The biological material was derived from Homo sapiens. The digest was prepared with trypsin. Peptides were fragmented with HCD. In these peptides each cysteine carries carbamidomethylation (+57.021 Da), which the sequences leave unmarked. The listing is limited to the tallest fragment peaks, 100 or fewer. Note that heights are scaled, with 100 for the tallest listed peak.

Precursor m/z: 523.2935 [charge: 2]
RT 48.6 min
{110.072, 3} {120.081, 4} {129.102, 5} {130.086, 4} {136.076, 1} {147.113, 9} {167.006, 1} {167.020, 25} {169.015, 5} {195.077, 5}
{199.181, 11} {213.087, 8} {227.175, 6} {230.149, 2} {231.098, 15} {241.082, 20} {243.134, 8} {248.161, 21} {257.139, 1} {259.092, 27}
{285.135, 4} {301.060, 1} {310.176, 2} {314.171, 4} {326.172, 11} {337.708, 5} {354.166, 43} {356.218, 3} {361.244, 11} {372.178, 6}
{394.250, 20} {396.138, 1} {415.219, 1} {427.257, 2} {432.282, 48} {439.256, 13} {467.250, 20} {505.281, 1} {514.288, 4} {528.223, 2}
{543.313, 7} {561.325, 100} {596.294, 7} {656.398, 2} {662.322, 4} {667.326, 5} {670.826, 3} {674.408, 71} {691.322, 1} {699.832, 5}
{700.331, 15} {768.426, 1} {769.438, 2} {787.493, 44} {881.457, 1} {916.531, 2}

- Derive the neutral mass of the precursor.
  Take the m/z, subtract 1.00728, multiply what remains by 2, and you get 1044.572 Da.

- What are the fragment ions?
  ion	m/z
y5	561.325
y6	674.408
y4	432.282
y7	787.493
b3-18	354.166
b2	259.092
y2	248.161
b2-18	241.082
y7^2	394.250
b4-18	467.250
a2	231.098
y3	361.244
int(LL-28)	199.181
y1	147.113
int(EL)	243.134
y5-18	543.313
b5-18	596.294
b3	372.178
int(LL)	227.175
b6-18	667.326
y6^2	337.708
y1-18	129.102
int(LEA)	314.171
p-18^2	514.288
y1-17	130.086
int(ELL)	356.218
y8	916.531
y6-18	656.398
int(LLEA)	427.257
y2-18	230.149
b8-18	881.457
int(EALT)	415.219

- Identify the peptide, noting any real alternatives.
  Q[Deamidated]ELLEALTK
Conf.: 0.99

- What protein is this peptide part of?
  X-ray repair cross-complementing protein 6 (XRCC6, P12956), residues 597 to 605.

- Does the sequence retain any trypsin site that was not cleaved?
  Zero.

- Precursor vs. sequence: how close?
  m/z calculated: 523.2924. Resulting error: +2.1 ppm.